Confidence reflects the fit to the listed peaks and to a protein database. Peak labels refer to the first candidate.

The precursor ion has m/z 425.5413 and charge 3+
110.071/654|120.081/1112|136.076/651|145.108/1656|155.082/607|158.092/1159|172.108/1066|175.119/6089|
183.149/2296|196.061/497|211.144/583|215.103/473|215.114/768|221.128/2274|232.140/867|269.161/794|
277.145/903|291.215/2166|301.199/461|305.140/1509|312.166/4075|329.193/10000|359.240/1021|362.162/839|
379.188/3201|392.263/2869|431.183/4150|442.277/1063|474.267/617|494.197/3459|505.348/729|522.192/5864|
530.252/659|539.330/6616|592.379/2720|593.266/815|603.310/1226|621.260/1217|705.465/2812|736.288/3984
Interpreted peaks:
175.119: y1 +R
232.140: y2 +G
329.193: y3 +P
442.277: y4 +L
539.330: y5 +P
305.140: b1 +[iTRAQ4plex]-C[Carbamidomethyl]
362.162: b2 +G
522.192: b3 +C[Carbamidomethyl]
621.260: b4 +V
736.288: b5 +D
158.092: y1-NH3
215.114: y2-NH3
312.166: y3-NH3
277.145: a1
494.197: a3
593.266: a4
155.082: int(PG)
183.149: int(PL-CO)
211.144: int(PL)
215.103: int(VD)
145.108: intact tag
Shortlist: {"[iTRAQ4plex]-C[Carbamidomethyl]GC[Carbamidomethyl]VDPLPGR": "99%"}
Formula: C49[13C]3H87N16[15N]O16S2; Calculated monoisotopic mass: 1273.6029 Da; Precursor mass error: -0.7 ppm; Matched intensity: 65%; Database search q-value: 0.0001; Protein's organism: Mus musculus; Precursor neutral mass: 1273.602 Da

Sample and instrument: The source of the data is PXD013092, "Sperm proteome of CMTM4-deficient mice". Material from Mus musculus was analysed. Sample conditions: material: sperm; itraq mix: Cmtm4 knockout and wild type. Protease: trypsin. The data come from Q Exactive.